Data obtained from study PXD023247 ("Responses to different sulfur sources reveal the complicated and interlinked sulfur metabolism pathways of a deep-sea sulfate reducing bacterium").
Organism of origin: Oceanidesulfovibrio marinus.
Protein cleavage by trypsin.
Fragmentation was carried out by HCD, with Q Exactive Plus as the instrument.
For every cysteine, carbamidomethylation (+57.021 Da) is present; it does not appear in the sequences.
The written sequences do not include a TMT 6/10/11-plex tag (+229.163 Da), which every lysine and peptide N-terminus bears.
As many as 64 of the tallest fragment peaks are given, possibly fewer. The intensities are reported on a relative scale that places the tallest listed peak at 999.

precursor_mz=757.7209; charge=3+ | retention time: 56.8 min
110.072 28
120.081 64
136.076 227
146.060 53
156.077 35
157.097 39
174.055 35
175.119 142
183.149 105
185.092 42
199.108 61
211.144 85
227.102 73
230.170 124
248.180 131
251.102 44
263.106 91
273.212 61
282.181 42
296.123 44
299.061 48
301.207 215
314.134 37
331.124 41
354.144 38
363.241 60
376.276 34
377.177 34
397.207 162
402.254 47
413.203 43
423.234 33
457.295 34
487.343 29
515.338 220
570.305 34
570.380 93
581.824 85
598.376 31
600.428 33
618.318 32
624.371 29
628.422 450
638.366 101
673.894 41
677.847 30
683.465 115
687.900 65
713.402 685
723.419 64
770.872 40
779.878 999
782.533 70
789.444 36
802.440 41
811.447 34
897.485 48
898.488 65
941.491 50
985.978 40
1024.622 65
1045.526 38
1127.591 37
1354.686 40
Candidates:
1. APSLDPSPESVEQLFTFR plus a sodium ion in place of a proton (+21.982 Da), site not determined (tentative, 40%)
2. something else (tentative, 60%)
Observed mass: 2270.141 Da
Peak labels: F immonium = 120.081, internal PS-CO = 157.097, y1 = 175.119, internal PS = 185.092, intact tag = 230.170, a1 = 273.212, b1 = 301.207, internal PSLD = 413.203, y3 = 423.234, a3 = 457.295, y4 = 570.305, a4 = 570.380, b4 = 598.376, b5 = 713.402, y13-H2O²⁺ = 770.872, y13²⁺ = 779.878, y6 = 811.447, b7 = 897.485, y17²⁺ = 985.978